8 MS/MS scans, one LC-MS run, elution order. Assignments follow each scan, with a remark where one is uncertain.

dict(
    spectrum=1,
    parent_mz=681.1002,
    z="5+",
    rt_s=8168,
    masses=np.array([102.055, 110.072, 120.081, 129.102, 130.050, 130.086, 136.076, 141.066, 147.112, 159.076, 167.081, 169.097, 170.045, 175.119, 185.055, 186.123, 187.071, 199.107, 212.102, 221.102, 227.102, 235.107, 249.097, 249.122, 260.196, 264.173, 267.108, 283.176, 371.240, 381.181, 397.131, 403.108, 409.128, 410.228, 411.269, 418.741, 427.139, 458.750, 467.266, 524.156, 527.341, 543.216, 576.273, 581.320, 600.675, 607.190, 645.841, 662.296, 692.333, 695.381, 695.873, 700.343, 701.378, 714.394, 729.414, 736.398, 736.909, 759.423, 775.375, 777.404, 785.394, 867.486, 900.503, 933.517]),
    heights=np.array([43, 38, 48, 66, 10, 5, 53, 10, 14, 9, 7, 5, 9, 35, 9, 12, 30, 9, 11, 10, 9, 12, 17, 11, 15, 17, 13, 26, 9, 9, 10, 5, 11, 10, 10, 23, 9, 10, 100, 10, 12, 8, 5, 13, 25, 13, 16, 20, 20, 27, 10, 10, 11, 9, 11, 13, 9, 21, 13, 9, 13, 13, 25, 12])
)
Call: EHC(cam)DT(ph)EGEADDFDPGKKVEVEPPPDRPVR picked at isotope +1
ID confidence: fairly high, 90%
Mods: carbamidomethylation on C3 and phosphorylation on T5 | Backbone bonds with an ion: 12 of 28
Peaks accounted for: {"102.06": "a1+", "110.07": "imm. H", "120.08": "imm. F", "159.08": "internal-EG-CO", "175.12": "y1+", "186.12": "y3++", "187.07": "internal-EG", "199.11": "internal-EP-CO", "227.10": "internal-EP", "249.10": "b2-H2O+", "264.17": "y4++", "267.11": "b2+", "283.18": "internal-PGK", "371.24": "y3+", "409.13": "b3-H2O+", "410.23": "y7-NH3++", "411.27": "internal-PGKK", "418.74": "y7++", "427.14": "b3+", "458.75": "y8-NH3++", "467.27": "y8++", "524.16": "b4-H2O+", "527.34": "y4+", "581.32": "y10++", "600.68": "y16+++", "645.84": "y11++", "695.38": "y12++", "759.42": "y13++", "900.50": "y16++", "933.52": "y8+"}

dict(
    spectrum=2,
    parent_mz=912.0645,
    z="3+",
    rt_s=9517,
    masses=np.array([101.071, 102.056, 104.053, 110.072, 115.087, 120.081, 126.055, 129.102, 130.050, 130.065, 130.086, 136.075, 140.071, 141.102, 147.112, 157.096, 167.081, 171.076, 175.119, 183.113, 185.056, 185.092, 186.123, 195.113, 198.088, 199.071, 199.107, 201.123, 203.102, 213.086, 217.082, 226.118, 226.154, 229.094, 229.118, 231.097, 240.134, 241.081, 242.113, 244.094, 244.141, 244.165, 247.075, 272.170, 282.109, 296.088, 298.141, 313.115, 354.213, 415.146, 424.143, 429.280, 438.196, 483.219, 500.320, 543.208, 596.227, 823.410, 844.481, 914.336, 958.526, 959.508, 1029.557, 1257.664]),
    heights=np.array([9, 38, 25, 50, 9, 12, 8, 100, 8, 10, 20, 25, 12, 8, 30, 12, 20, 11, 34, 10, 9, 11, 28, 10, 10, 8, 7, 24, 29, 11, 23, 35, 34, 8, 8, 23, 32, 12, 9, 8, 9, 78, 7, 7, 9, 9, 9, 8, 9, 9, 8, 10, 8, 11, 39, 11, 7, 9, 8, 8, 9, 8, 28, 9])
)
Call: TES(ph)DQAC(cam)GTMDTVDIANNSTLGKPK picked at isotope +1
ID confidence: very low, 35%
Next best: TESDQAC(cam)GTMDT(ph)VDIANNSTLGKPK picked at isotope +1 (very low, 30%); TESDQAC(cam)GT(ph)MDTVDIANNSTLGKPK picked at isotope +1 (very low, 20%)
Peaks accounted for (first sequence): {"101.07": "imm. Q", "102.06": "imm. E", "104.05": "imm. M", "129.10": "y1-H2O+", "130.09": "y1-NH3+", "147.11": "y1+", "203.10": "a2+", "213.09": "b2-H2O+", "226.15": "y2-H2O+", "231.10": "b2+", "244.17": "y2+", "415.15": "b4-H3PO4+", "429.28": "y4+", "543.21": "b5-H3PO4+", "844.48": "y8+", "958.53": "y9+", "1029.56": "y10+", "1257.66": "y12+"}

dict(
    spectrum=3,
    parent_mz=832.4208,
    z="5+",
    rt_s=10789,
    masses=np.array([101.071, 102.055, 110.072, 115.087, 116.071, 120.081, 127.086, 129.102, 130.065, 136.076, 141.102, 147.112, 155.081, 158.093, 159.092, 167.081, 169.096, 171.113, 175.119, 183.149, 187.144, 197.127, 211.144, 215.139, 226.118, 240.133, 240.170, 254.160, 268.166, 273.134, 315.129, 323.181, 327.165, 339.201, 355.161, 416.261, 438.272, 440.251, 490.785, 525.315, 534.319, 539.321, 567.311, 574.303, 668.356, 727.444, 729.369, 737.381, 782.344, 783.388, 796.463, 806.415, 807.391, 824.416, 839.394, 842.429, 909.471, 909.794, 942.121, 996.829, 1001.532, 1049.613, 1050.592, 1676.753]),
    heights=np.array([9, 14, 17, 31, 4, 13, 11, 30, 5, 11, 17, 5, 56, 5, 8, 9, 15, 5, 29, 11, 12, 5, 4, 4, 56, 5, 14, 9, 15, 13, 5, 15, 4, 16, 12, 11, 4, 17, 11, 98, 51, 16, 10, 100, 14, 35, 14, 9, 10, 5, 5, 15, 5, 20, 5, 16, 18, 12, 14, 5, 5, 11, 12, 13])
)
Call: TPIQVESSPQPGLPAGEQLEGLKHAQDSDPRS(ph)PTLGIAR picked at isotope +1
ID confidence: low, 55%
Peaks accounted for: {"101.07": "imm. Q", "102.06": "imm. E", "110.07": "imm. H", "158.09": "y1-NH3+", "171.11": "a2+", "175.12": "y1+", "226.12": "internal-PAG", "268.17": "internal-PGL", "315.13": "internal-GEQ", "339.20": "internal-PIQ", "355.16": "internal-PAGE", "416.26": "y4+", "438.27": "internal-PIQV", "440.25": "b4+", "525.32": "y10-H3PO4++", "539.32": "b5+", "567.31": "internal-PIQVE", "574.30": "y10++", "668.36": "b6+", "727.44": "y7+", "737.38": "b7-H2O+", "796.46": "y8-H3PO4+", "824.42": "b8-H2O+", "842.43": "b8+", "1049.61": "y10-H3PO4+"}

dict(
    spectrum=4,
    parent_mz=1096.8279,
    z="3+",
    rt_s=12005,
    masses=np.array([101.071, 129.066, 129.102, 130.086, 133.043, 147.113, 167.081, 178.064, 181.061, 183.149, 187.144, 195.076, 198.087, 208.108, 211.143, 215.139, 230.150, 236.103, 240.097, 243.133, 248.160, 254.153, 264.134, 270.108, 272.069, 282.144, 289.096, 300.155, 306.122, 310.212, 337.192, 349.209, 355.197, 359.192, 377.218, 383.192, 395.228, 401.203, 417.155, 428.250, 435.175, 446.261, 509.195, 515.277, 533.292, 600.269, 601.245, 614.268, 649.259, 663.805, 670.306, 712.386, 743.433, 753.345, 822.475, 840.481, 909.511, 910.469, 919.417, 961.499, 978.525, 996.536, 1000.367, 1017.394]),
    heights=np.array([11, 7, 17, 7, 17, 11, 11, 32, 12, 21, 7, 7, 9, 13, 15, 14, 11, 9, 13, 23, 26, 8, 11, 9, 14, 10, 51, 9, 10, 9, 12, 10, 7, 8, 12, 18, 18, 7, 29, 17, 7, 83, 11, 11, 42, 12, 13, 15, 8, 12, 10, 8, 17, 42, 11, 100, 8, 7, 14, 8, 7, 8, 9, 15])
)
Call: C(cam)QQPRT(ph)PS(ph)PLVLEGTIEQSS(ph)PPLSPTTK
ID confidence: fairly high, 85%
Next best: C(cam)QQPRT(ph)PS(ph)PLVLEGTIEQS(ph)SPPLSPTTK (very low, 10%)
Mods: carbamidomethylation on C1, phosphorylation on T6, phosphorylation on S8 and phosphorylation on S20 | Error: +1.0 ppm | Backbone bonds with an ion: 10 of 27
Peaks accounted for (first sequence): {"101.07": "imm. Q", "129.10": "y1-H2O+", "130.09": "y1-NH3+", "133.04": "a1+", "147.11": "y1+", "183.15": "internal-PL-CO", "187.14": "internal-TI-CO", "211.14": "internal-PL", "215.14": "internal-TI", "230.15": "y2-H2O+", "243.13": "internal-LE", "248.16": "y2+", "272.07": "b2-NH3+", "282.14": "internal-LEG-H2O", "289.10": "b2+", "300.16": "internal-LEG", "310.21": "internal-PLV", "349.21": "y3+", "395.23": "internal-PPLS", "401.20": "internal-LEGT", "417.16": "b3+", "428.25": "y4-H2O+", "435.18": "internal-PRT(ph)", "446.26": "y4+", "515.28": "y5-H2O+", "533.29": "y5+", "614.27": "b10-H3PO4++", "663.81": "b11-H3PO4++", "670.31": "b5+", "743.43": "y7+", "753.35": "b6-H3PO4+", "822.48": "y8-H2O+", "840.48": "y8+", "909.51": "y9-H3PO4+", "996.54": "y10-H3PO4+", "1017.39": "b8-H3PO4+"}

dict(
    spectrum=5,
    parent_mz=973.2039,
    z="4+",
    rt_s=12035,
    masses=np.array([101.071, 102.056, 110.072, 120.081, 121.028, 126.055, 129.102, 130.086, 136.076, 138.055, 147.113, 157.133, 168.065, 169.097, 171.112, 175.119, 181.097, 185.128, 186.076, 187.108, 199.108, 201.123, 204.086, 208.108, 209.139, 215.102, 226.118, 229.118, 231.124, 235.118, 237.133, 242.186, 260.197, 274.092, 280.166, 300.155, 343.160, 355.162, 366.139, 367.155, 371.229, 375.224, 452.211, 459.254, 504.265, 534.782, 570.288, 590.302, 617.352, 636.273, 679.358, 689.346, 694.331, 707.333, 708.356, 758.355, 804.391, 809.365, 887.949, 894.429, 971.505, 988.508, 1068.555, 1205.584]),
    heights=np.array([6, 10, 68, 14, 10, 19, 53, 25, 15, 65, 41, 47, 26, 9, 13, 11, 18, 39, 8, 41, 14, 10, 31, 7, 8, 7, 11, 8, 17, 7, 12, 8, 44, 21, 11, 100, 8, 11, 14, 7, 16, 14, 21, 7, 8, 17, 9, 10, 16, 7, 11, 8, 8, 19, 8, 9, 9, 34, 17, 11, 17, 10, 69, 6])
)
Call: LADVGGDLKHVMS(ph)DSS(ph)LDLPTVSGQHPPAADIEDLK picked at isotope +2
ID confidence: very low, 30%
Next best: LADVGGDLKHVMS(ph)DS(ph)SLDLPTVSGQHPPAADIEDLK picked at isotope +2 (very low, 30%); LADVGGDLKHVMSDS(ph)S(ph)LDLPTVSGQHPPAADIEDLK picked at isotope +2 (very low, 20%)
Peaks accounted for (first sequence): {"101.07": "imm. Q", "102.06": "imm. E", "110.07": "imm. H", "129.10": "y1-H2O+", "130.09": "y1-NH3+", "147.11": "y1+", "157.13": "a2+", "169.10": "internal-PA", "171.11": "internal-PT-CO", "181.10": "internal-PT-H2O", "185.13": "b2+", "187.11": "internal-VS", "199.11": "internal-PT", "201.12": "internal-TV", "209.14": "internal-HV-CO", "215.10": "internal-DV", "229.12": "internal-DL", "235.12": "internal-HP", "237.13": "internal-HV", "242.19": "y2-H2O+", "260.20": "y2+", "300.16": "b3+", "343.16": "internal-ADVG", "355.16": "internal-PAAD", "375.22": "y3+", "452.21": "internal-PPAAD", "504.27": "y4+", "534.78": "y10++", "570.29": "internal-PTVSGQ", "617.35": "y5+", "887.95": "y17++", "971.51": "y9+", "1068.56": "y10+"}

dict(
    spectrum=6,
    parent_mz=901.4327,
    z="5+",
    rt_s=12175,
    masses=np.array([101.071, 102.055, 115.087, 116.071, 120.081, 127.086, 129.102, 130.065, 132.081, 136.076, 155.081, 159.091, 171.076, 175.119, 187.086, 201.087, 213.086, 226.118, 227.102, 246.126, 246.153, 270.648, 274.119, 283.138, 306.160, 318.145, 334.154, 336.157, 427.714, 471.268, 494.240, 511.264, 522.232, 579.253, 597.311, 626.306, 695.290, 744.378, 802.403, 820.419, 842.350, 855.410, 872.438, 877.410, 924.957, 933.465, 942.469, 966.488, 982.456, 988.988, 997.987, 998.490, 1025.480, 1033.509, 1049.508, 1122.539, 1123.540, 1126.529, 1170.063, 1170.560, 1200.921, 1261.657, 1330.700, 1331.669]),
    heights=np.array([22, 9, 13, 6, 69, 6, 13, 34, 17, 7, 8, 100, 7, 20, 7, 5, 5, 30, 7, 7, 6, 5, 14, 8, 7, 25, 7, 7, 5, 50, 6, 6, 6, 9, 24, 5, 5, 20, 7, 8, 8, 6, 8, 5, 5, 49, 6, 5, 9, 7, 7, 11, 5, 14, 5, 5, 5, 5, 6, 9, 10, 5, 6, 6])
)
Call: STFWGPQPWEGRPPATGLVSWAEPEQRPEASVQFGS(ph)PQAR picked at isotope +2
ID confidence: fairly high, 90%
Mods: phosphorylation on S36 | Backbone bonds with an ion: 10 of 39
Peaks accounted for: {"101.07": "imm. Q", "102.06": "imm. E", "120.08": "imm. F", "127.09": "internal-GP-CO", "155.08": "internal-GP", "159.09": "imm. W", "171.08": "b2-H2O+", "175.12": "y1+", "201.09": "internal-AE", "226.12": "internal-PQ", "227.10": "internal-EP", "246.13": "internal-SW-CO", "246.15": "y2+", "270.65": "y5-H3PO4++", "274.12": "internal-SW", "283.14": "internal-GPQ", "306.16": "internal-FW-CO", "318.15": "b3-H2O+", "334.15": "internal-FW", "336.16": "b3+", "471.27": "y4+", "494.24": "a4+", "511.26": "internal-PEQR", "522.23": "b4+", "579.25": "b5+", "597.31": "y6-H3PO4+", "626.31": "internal-PWEGR", "695.29": "y6+", "744.38": "y7-H3PO4+", "820.42": "y15-H3PO4++", "842.35": "y7+", "872.44": "y8-H3PO4+", "933.47": "y17-H3PO4++", "982.46": "y17++", "997.99": "y18-H3PO4++", "998.49": "y18-H3PO4++ iso1", "1033.51": "y19-H3PO4++", "1126.53": "y20-H3PO4++", "1170.06": "y21-H3PO4++", "1170.56": "y21-H3PO4++ iso1", "1200.92": "y32+++"}

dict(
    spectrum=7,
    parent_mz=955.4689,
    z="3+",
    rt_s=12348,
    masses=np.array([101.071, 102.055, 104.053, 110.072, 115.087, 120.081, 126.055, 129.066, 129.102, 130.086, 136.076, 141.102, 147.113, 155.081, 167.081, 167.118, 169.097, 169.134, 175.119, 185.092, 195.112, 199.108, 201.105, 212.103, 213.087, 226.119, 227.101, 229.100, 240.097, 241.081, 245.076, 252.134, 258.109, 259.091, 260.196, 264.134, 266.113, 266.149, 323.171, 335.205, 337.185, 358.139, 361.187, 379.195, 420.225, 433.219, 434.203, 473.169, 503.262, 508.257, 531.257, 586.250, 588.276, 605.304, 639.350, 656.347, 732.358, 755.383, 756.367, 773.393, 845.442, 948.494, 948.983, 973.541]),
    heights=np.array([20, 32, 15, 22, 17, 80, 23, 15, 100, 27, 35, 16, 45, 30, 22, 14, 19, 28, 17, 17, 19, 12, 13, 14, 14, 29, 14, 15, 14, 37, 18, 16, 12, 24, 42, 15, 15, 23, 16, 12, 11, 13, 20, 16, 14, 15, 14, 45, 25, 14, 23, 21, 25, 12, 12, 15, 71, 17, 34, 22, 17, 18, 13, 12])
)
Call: QGPVS(ph)PGPAPPPSFIMSYKLPMEDLK picked at isotope +1
ID confidence: fairly high, 85%
Mods: phosphorylation on S5 | Backbone bonds with an ion: 5 of 25
Peaks accounted for: {"101.07": "a1+", "102.06": "imm. E", "104.05": "imm. M", "120.08": "imm. F", "129.10": "y1-H2O+", "130.09": "y1-NH3+", "136.08": "imm. Y", "147.11": "y1+", "226.12": "internal-GPA", "252.13": "internal-PGP", "260.20": "y2+", "266.11": "b3-NH3+", "266.15": "internal-PAP", "323.17": "internal-PGPA", "361.19": "internal-SYK-H2O", "379.20": "internal-SYK", "420.23": "internal-PGPAP", "473.17": "internal-PMED", "586.25": "internal-PMEDL", "605.30": "b7-H3PO4+", "639.35": "internal-PPPSFI", "732.36": "y6+", "773.39": "b9-H3PO4+", "845.44": "y7+", "973.54": "y8+"}

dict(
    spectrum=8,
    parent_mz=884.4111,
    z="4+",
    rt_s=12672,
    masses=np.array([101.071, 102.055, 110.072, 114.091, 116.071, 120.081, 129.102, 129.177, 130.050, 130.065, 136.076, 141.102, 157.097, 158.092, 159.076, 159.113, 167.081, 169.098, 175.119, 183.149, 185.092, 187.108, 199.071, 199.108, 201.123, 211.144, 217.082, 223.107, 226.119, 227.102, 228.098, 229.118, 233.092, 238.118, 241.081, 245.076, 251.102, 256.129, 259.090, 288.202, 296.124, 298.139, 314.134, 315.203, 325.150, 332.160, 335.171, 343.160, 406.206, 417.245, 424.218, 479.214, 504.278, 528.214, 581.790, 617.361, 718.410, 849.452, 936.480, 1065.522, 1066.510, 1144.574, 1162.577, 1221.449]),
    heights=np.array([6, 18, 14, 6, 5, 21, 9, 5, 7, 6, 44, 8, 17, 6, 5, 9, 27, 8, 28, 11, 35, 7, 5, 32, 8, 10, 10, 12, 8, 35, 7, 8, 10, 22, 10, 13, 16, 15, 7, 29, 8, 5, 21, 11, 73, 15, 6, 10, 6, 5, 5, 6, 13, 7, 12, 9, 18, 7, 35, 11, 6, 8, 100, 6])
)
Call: YSVEASS(ph)PGHGS(ph)PLSSLLPSASVPESMTISELR picked at isotope +2
ID confidence: low, 45%
Next best: YSVEAS(ph)SPGHGS(ph)PLSSLLPSASVPESMTISELR picked at isotope +2 (very low, 10%); YSVEAS(ph)S(ph)PGHGSPLSSLLPSASVPESMTISELR picked at isotope +2 (very low, 10%)
Peaks accounted for (first sequence): {"102.06": "imm. E", "110.07": "imm. H", "136.08": "imm. Y", "157.10": "internal-PS-CO", "158.09": "y1-NH3+", "159.08": "internal-AS", "159.11": "internal-SV-CO", "167.08": "internal-PS-H2O", "169.10": "internal-SV-H2O", "175.12": "y1+", "183.15": "internal-PL-CO", "185.09": "internal-PS", "187.11": "internal-SV", "199.07": "internal-ES-H2O", "199.11": "internal-PE-CO", "201.12": "internal-LS", "211.14": "internal-PL", "217.08": "internal-ES", "223.11": "a2+", "227.10": "internal-PE", "229.12": "internal-VE", "233.09": "b2-H2O+", "238.12": "internal-PSA-H2O", "251.10": "b2+", "256.13": "internal-PSA", "288.20": "y2+", "296.12": "internal-PES-H2O", "314.13": "internal-PES", "332.16": "b3-H2O+", "343.16": "internal-PSAS", "417.25": "y3+", "479.21": "b4+", "504.28": "y4+", "581.79": "y10++", "617.36": "y5+", "718.41": "y6+", "849.45": "y7+", "936.48": "y8+", "1065.52": "y9+", "1144.57": "y10-H2O+", "1162.58": "y10+", "1221.45": "b12-H3PO4+"}

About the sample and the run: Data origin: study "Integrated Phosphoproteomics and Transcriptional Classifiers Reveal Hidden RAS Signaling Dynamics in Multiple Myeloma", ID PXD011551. Taxonomy: Homo sapiens. Proteins were cut into peptides with trypsin. Acquisition details: instrument Q Exactive Plus, fragmentation HCD.